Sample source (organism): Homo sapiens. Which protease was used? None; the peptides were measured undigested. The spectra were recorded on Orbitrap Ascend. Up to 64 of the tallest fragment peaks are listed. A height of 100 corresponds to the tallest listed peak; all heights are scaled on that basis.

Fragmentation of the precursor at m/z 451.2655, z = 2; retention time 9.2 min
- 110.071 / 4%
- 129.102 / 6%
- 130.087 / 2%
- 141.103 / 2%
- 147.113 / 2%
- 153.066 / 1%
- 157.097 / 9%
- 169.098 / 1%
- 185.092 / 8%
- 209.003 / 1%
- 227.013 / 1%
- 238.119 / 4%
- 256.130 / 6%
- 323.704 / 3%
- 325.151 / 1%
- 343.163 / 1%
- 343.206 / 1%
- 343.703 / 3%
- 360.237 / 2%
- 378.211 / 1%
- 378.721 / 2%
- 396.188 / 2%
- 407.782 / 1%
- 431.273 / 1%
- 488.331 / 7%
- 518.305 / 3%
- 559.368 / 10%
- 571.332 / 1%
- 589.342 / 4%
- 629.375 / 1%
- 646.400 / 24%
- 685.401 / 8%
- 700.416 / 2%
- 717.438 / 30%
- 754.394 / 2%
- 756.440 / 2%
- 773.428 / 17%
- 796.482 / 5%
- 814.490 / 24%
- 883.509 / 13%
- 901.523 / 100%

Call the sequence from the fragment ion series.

The precursor has m/z 451.2655 and charge 2+, which gives a neutral mass of 900.516 Da.

y ladder, read from the C-terminal end, beginning with water plus a proton (19.018):
y1 147.113: +128.095 = K
y ion 488.331: +341.218 = an unassigned stretch
y ion 559.368: +71.037 = A
y ion 646.400: +87.032 = S
y ion 717.438: +71.038 = A
y ion 814.490: +97.052 = P
Delta mass, final y ion to intact peptide (MH+): 87.03 = S

In the b series, reading runs from the N-terminus and begins at a proton (1.007):
b2 185.092: +184.085 = a gap that could be P + S
b3 256.130: +71.038 = A
b4 343.163: +87.033 = S

These singly charged ions give only part of the sequence: SPASA[341.218 Da]K.

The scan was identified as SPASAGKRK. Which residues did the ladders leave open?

341.218 Da is GKR, whose residues add up to 341.218.
Its calculated mass is 900.514 Da, and the precursor gives 900.516.

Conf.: high, 98%
Annotated peaks: 129.102 y1-H2O, 130.087 y1-NH3, 141.103 internal PA-CO, 147.113 y1, 157.097 a2, 169.098 internal PA, 185.092 b2, 238.119 b3-H2O, 256.130 b3, 323.704 y6++, 325.151 b4-H2O, 343.163 b4, 378.211 b8++, 396.188 b5-H2O, 488.331 y4, 559.368 y5, 629.375 y6-NH3, 646.400 y6, 700.416 y7-NH3, 717.438 y7, 796.482 y8-H2O, 814.490 y8, 901.523 parent